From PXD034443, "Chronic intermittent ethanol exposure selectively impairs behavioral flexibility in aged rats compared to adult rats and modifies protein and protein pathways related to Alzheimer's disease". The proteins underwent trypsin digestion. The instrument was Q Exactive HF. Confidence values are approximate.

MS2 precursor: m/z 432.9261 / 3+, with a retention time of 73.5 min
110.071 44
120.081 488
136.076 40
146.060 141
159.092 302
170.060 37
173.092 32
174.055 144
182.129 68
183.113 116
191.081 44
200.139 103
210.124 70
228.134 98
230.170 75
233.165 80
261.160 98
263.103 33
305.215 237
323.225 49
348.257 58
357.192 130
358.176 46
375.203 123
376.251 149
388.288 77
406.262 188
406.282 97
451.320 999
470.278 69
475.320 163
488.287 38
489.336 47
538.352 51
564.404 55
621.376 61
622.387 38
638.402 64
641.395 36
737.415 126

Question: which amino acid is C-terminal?
K, that is, lysine.

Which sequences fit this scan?
QVFLATWK(+304.21), 98%

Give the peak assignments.
- 451.320: y1
- 120.081: immonium F
- 159.092: immonium W
- 305.215: intact tag
- 357.192: b3-18
- 375.203: b3
- 200.139: a2
- 228.134: b2
- 261.160: int FL
- 233.165: int FL-28
- 210.124: b2-18
- 470.278: b4-18
- 358.176: b3-17
- 488.287: b4
- 173.092: int AT

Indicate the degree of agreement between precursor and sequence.
m/z (calc) = 432.9260; error = +0.2 ppm.

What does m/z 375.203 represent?
Ion b3 is the peak at m/z 375.203: the first 3 residues (QVF), charge 1+.

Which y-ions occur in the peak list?
y1.